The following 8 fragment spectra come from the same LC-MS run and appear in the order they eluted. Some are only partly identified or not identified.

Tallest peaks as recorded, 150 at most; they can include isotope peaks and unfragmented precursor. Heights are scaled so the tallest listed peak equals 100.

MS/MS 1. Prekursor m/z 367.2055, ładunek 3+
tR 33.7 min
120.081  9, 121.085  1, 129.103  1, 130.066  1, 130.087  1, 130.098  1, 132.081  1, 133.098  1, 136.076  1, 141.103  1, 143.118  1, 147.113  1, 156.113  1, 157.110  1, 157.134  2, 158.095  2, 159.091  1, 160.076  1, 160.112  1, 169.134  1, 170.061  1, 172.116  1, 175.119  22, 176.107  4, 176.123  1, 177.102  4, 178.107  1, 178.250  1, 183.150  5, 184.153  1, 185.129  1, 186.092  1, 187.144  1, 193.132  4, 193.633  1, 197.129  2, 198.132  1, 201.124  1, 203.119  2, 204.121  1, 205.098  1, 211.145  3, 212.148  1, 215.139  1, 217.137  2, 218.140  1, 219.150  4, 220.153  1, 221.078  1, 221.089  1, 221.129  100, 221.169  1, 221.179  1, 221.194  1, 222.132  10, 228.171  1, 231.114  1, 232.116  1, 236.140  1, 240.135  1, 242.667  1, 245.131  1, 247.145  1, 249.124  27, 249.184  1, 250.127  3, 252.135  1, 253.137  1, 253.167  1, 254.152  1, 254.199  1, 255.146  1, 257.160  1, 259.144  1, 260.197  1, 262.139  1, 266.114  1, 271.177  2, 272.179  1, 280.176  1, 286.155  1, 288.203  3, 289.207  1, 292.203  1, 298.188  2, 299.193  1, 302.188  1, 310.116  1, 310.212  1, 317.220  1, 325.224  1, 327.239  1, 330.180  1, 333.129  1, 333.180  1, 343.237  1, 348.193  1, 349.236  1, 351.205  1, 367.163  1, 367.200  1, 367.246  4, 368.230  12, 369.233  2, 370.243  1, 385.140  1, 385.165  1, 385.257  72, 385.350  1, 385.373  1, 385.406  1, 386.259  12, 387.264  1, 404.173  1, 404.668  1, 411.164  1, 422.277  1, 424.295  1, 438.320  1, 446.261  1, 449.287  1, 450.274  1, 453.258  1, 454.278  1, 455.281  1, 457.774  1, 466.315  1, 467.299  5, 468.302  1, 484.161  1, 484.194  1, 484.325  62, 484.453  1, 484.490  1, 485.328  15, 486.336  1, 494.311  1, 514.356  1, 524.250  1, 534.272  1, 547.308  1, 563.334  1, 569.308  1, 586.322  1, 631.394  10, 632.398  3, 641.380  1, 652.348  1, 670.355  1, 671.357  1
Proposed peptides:
#1 MIAITDHGLK via the M+1 peak (55%)
Identified fragments:
m/z 147.113: y1
m/z 260.197: y2
m/z 317.220: y3
m/z 454.278: y4
m/z 569.308: y5
m/z 670.355: y6
m/z 245.131: b2
m/z 129.103: y1-H2O
m/z 130.087: y1-NH3
m/z 652.348: y6-H2O
m/z 217.137: a2
m/z 218.140: a2 isotope
m/z 455.281: y4 isotope
m/z 671.357: y6 isotope

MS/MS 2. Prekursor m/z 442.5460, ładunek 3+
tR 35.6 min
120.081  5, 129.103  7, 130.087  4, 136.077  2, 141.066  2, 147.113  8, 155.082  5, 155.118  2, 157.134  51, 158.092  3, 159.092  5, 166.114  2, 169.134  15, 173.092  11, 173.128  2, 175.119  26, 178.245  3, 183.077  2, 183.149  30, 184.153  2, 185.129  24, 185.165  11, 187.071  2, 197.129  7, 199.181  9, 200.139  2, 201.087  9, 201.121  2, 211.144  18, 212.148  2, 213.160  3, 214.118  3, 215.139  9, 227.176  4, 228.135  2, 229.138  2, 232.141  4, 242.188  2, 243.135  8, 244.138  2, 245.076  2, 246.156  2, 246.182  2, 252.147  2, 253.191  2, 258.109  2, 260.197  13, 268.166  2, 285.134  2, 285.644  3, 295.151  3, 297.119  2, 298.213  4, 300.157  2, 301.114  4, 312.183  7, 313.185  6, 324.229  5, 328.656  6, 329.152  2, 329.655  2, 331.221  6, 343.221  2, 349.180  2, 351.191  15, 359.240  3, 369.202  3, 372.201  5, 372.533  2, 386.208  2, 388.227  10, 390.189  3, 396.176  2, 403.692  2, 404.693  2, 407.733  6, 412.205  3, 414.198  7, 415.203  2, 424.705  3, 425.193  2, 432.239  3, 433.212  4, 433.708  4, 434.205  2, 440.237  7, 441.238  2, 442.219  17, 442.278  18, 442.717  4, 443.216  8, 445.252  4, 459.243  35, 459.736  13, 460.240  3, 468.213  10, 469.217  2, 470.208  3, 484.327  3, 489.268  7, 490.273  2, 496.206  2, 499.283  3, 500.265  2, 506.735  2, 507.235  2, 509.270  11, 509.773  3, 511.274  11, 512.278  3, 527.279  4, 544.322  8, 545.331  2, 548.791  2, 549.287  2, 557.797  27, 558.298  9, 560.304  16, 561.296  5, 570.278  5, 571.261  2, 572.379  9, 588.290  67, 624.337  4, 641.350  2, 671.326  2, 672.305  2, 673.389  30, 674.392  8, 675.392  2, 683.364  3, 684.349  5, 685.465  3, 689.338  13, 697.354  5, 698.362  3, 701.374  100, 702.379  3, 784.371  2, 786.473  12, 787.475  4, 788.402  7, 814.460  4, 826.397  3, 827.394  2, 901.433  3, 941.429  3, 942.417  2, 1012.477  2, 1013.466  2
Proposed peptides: none found

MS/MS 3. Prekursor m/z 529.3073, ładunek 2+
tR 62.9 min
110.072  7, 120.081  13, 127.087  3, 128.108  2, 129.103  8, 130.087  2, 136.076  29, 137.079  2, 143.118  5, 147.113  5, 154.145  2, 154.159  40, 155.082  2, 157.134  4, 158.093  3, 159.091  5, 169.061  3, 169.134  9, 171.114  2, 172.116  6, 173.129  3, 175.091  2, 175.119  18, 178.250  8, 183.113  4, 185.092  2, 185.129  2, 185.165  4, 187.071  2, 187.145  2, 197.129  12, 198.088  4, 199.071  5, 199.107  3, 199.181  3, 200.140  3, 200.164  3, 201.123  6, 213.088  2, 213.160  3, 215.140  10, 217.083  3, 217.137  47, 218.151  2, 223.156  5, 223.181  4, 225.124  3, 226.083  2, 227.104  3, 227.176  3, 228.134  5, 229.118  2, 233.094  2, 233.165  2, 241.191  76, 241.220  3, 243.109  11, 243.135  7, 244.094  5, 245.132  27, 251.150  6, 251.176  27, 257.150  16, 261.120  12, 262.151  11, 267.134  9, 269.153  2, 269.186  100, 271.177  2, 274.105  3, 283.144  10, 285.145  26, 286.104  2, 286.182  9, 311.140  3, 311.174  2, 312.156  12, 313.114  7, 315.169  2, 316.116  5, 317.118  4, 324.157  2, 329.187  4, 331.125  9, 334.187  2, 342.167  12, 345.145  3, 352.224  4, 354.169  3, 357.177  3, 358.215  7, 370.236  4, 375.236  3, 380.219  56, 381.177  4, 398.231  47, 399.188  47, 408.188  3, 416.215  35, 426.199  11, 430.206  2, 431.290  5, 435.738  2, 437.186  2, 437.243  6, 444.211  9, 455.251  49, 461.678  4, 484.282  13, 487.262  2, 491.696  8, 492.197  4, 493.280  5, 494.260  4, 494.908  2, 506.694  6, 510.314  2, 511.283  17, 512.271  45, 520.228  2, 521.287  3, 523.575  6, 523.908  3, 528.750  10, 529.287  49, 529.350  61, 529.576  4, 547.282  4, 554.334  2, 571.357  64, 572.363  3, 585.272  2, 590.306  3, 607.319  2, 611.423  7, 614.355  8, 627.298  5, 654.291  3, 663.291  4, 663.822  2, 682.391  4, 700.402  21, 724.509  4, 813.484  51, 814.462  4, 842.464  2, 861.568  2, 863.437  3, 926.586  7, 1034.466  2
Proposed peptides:
#1 MLLEPVISR (99%)
Error: -0.1 ppm; Share of listed intensity explained: 18%; Stretches of unproven order: M1-L2, P5-V6
Identified fragments:
m/z 175.119: y1
m/z 262.151: y2
m/z 375.236: y3
m/z 571.357: y5
m/z 286.182: y5++
m/z 700.402: y6
m/z 813.484: y7
m/z 245.132: b2
m/z 358.215: b3
m/z 487.262: b4
m/z 158.093: y1-NH3
m/z 554.334: y5-NH3
m/z 682.391: y6-H2O
m/z 217.137: a2
m/z 572.363: y5 isotope

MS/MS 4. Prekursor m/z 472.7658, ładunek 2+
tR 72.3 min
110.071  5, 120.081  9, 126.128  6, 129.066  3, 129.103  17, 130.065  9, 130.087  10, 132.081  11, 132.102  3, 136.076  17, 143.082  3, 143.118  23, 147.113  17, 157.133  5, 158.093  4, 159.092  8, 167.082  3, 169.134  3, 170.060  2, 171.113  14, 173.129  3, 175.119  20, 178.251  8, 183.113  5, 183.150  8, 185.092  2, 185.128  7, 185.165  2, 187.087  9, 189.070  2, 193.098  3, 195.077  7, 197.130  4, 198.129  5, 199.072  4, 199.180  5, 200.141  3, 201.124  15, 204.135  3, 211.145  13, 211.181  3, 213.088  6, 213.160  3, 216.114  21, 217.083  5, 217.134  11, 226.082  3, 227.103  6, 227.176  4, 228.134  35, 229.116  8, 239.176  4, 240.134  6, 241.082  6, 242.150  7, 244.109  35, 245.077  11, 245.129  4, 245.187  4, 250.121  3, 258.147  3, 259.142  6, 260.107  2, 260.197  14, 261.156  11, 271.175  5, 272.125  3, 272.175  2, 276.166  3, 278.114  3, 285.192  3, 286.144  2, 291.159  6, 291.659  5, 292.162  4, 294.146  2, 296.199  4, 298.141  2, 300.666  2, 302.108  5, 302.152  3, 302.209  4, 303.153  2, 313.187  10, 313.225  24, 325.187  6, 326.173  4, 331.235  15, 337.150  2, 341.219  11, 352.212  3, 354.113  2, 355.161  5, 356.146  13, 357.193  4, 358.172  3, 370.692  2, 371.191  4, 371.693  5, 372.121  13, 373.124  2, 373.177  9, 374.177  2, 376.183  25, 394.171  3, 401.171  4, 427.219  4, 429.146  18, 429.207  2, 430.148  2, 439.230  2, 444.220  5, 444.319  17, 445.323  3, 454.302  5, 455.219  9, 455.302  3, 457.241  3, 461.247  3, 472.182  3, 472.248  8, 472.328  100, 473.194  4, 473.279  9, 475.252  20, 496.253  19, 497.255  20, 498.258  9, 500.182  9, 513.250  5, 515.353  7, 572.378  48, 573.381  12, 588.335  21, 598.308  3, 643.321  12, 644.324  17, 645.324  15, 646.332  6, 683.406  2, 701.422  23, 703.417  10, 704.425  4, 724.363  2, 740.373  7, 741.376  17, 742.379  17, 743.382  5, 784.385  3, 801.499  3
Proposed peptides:
#1 GWLLVDGGK (99%)
Error: +4.6 ppm; Share of listed intensity explained: 18%; Stretches of unproven order: G1-W2
Identified fragments:
m/z 147.113: y1
m/z 204.135: y2
m/z 261.156: y3
m/z 376.183: y4
m/z 475.252: y5
m/z 588.335: y6
m/z 701.422: y7
m/z 244.109: b2
m/z 357.193: b3
m/z 129.103: y1-H2O
m/z 130.087: y1-NH3
m/z 358.172: y4-H2O
m/z 457.241: y5-H2O
m/z 683.406: y7-H2O
m/z 216.114: a2
m/z 272.125: int VDG
m/z 159.092: Imm-W

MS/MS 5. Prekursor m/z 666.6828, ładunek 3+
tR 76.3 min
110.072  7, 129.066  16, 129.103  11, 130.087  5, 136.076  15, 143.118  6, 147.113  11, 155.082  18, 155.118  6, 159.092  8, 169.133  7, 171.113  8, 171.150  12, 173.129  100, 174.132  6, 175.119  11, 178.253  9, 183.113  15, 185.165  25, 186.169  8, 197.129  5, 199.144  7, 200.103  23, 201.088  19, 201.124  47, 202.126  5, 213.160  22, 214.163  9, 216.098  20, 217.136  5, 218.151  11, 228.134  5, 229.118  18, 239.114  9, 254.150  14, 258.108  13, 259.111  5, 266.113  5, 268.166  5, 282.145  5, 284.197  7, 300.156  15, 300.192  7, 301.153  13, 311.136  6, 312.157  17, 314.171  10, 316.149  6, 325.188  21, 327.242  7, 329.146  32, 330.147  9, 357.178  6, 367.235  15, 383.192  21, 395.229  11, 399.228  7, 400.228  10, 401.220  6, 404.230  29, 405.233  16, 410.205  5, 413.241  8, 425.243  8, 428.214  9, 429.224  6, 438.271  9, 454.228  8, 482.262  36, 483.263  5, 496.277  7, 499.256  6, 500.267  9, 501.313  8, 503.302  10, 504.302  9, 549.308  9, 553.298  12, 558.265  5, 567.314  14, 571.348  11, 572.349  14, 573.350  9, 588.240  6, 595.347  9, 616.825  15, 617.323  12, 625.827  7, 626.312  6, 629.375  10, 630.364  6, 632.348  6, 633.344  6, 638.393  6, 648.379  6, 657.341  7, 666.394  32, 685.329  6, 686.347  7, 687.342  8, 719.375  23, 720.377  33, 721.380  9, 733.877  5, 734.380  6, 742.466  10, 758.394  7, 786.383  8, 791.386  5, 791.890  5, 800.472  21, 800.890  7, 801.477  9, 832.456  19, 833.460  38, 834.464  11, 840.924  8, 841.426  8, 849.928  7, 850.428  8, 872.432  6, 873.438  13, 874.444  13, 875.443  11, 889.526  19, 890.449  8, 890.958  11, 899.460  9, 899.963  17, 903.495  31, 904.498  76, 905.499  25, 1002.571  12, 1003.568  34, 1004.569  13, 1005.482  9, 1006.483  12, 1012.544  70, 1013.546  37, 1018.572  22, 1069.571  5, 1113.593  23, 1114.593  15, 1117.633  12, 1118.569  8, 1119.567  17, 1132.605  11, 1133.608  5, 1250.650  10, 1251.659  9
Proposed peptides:
#1 TVVVDYAHTPDGLENVLR (90%)
Error: +2.4 ppm; Share of listed intensity explained: 30%; Stretches of unproven order: T1-V2, V4-A7, P10-L13, N15-L17
Identified fragments:
m/z 175.119: y1
m/z 501.313: y4
m/z 630.364: y5
m/z 1012.544: y9
m/z 1113.593: y10
m/z 1250.650: y11
m/z 625.827: y11++
m/z 849.928: y15++
m/z 899.460: y16++
m/z 201.124: b2
m/z 300.192: b3
m/z 616.825: y11-H2O++
m/z 733.877: y13-H2O++
m/z 791.386: y14-H2O++
m/z 840.924: y15-H2O++
m/z 890.449: y16-H2O++
m/z 183.113: b2-H2O
m/z 496.277: b5-H2O
m/z 173.129: a2
m/z 282.145: int GLE-H2O
m/z 300.156: int GLE
m/z 314.171: int VVD
m/z 357.178: int LEN
m/z 383.192: int PDGL
m/z 413.241: int VVVD
m/z 110.072: Imm-H
m/z 136.076: Imm-Y
m/z 174.132: a2 isotope
m/z 202.126: b2 isotope
m/z 617.323: y11-H2O++ isotope
m/z 734.380: y13-H2O++ isotope
m/z 791.890: y14-H2O++ isotope
m/z 841.426: y15-H2O++ isotope
m/z 850.428: y15++ isotope
m/z 890.958: y16-H2O++ isotope
m/z 899.963: y16++ isotope
m/z 1013.546: y9 isotope
m/z 1114.593: y10 isotope
m/z 1251.659: y11 isotope

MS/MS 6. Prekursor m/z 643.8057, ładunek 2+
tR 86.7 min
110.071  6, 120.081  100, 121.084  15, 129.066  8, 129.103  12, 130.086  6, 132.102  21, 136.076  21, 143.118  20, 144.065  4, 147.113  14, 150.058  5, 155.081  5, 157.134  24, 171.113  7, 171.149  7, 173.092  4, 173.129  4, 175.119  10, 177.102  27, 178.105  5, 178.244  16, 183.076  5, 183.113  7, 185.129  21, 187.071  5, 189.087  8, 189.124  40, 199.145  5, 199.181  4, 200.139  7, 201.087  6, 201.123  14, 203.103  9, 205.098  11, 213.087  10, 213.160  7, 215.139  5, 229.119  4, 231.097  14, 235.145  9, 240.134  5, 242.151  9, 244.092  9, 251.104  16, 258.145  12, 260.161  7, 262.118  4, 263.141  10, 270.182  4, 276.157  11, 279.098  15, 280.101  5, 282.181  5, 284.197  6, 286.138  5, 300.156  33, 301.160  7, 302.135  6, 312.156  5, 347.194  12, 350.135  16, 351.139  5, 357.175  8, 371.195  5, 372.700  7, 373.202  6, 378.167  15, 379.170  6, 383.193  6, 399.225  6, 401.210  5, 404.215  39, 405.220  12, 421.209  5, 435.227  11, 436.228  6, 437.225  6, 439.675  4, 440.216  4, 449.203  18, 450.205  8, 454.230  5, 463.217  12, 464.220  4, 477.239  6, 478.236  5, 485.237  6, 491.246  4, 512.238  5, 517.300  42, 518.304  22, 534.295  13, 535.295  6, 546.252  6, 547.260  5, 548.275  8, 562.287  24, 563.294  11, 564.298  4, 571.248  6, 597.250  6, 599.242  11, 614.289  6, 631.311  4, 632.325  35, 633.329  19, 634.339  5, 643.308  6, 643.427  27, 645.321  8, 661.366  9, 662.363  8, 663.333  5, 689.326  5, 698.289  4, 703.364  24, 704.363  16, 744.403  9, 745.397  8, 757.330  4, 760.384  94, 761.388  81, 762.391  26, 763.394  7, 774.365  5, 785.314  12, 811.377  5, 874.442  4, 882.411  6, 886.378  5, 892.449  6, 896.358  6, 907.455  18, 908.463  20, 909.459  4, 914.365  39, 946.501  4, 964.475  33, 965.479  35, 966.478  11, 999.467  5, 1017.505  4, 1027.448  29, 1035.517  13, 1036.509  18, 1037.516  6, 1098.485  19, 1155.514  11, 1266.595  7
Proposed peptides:
#1 DTTSGHWELAGL (99%)
Error: +2.3 ppm; Share of listed intensity explained: 15%; Stretches of unproven order: D1-H6
Identified fragments:
m/z 132.102: y1
m/z 189.124: y2
m/z 260.161: y3
m/z 599.242: b6
m/z 785.314: b7
m/z 914.365: b8
m/z 1027.448: b9
m/z 1098.485: b10
m/z 1155.514: b11
m/z 171.113: y2-H2O
m/z 242.151: y3-H2O
m/z 404.215: y7-H2O++
m/z 896.358: b8-H2O
m/z 189.087: a2
m/z 571.248: a6
m/z 757.330: a7
m/z 110.071: Imm-H

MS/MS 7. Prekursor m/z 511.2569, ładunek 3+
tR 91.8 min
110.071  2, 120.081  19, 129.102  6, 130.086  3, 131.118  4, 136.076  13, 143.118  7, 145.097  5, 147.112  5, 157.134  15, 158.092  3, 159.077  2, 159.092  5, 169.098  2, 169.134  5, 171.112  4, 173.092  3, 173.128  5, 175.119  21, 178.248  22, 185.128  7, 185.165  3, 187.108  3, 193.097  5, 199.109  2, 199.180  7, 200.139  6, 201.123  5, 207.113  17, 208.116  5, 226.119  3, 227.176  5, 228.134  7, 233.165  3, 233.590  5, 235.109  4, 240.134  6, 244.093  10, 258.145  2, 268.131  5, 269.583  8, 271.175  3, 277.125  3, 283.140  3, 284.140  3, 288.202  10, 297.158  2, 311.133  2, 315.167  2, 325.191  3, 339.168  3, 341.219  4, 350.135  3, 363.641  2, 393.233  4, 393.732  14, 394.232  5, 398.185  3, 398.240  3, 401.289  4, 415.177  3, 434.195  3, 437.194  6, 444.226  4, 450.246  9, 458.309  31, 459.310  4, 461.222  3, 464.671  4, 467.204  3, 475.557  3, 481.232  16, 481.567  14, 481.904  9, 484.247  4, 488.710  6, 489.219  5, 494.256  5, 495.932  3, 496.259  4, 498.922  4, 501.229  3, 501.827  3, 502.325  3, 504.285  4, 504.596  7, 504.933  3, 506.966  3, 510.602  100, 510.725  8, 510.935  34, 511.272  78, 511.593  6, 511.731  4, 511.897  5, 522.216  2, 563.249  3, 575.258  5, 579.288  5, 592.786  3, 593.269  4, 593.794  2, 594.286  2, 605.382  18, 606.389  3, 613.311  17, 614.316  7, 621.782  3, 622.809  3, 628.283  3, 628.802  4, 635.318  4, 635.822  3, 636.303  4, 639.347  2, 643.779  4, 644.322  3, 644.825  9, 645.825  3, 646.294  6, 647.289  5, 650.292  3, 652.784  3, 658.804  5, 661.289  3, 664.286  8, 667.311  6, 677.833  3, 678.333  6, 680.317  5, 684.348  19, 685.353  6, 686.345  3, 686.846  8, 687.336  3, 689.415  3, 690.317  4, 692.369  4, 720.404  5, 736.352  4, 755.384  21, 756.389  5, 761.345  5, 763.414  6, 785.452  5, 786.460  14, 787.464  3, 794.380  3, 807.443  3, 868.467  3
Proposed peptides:
#1 TAAYDAAIAAYFQR (99%)
Error: +1.4 ppm; Share of listed intensity explained: 18%; Stretches of unproven order: T1-A2, Y4-D5, F12-Q13
Identified fragments:
m/z 175.119: y1
m/z 450.246: y3
m/z 613.311: y4
m/z 684.348: y5
m/z 755.384: y6
m/z 868.467: y7
m/z 644.825: y11++
m/z 173.092: b2
m/z 522.216: b5
m/z 664.286: b7
m/z 158.092: y1-NH3
m/z 667.311: y5-NH3
m/z 636.303: y11-NH3++
m/z 226.119: b3-H2O
m/z 145.097: a2
m/z 350.135: int AYD
m/z 120.081: Imm-F
m/z 136.076: Imm-Y
m/z 614.316: y4 isotope
m/z 685.353: y5 isotope
m/z 756.389: y6 isotope

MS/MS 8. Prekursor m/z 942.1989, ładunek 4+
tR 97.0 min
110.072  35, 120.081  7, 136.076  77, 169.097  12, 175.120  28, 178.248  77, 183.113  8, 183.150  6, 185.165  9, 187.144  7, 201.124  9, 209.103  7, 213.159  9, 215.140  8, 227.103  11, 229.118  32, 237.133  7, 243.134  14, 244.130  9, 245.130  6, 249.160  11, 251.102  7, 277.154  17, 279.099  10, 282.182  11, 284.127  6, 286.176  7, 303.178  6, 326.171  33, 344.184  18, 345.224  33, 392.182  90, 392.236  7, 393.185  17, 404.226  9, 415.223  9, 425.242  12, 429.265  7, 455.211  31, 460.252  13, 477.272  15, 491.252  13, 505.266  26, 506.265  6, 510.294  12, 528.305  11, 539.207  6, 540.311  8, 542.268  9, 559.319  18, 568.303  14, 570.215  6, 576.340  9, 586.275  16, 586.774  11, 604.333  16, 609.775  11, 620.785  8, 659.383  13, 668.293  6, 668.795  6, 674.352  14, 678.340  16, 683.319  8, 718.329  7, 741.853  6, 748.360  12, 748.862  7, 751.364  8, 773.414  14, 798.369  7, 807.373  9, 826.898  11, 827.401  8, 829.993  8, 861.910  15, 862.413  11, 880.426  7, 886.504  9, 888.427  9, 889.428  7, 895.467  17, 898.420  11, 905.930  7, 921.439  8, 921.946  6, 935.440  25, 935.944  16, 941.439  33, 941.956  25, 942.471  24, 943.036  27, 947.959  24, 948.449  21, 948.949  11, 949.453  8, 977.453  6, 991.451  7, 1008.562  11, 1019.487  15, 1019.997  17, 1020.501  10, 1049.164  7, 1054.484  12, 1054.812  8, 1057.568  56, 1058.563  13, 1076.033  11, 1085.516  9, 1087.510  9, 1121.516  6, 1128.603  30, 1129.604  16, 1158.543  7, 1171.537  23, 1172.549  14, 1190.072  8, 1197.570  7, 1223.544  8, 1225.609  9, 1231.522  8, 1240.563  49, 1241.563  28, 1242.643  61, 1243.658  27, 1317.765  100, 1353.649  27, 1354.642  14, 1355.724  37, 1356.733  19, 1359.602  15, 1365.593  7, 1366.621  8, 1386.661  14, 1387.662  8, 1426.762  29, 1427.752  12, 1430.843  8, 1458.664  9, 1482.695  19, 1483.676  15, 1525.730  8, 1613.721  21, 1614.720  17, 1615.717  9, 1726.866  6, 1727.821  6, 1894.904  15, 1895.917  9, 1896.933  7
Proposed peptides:
#1 LDYLVVNHTESDHAGAFPAIMELCPDAHVLCTQR (90%)
Error: -2.2 ppm; Share of listed intensity explained: 27%; Stretches of unproven order: L1-D2, V6-D12, A14-A16, P18-A19, M21-E22, L23-C31
Identified fragments:
m/z 175.120: y1
m/z 303.178: y2
m/z 404.226: y3
m/z 678.340: y12++
m/z 748.360: y21+++
m/z 229.118: b2
m/z 392.182: b3
m/z 505.266: b4
m/z 604.333: b5
m/z 1386.661: b12
m/z 861.910: b16++
m/z 935.440: b17++
m/z 1019.487: b19++
m/z 1076.033: b20++
m/z 1121.516: b31+++
m/z 1197.570: b22-NH3++
m/z 1353.649: b25-H2O++
m/z 201.124: a2
m/z 477.272: a4
m/z 576.340: a5
m/z 282.182: int PAI
m/z 284.127: int PDA
m/z 491.252: int DYLV
m/z 542.268: int PAIME
m/z 110.072: Imm-H
m/z 120.081: Imm-F
m/z 136.076: Imm-Y
m/z 393.185: b3 isotope
m/z 506.265: b4 isotope
m/z 862.413: b16++ isotope
m/z 935.944: b17++ isotope
m/z 1019.997: b19++ isotope
m/z 1020.501: b19++ 2nd isotope
m/z 1387.662: b12 isotope

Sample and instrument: Sample origin: Moorella thermoacetica ATCC 39073. Digest: trypsin. Instrument = Orbitrap Fusion Lumos; fragmentation = HCD.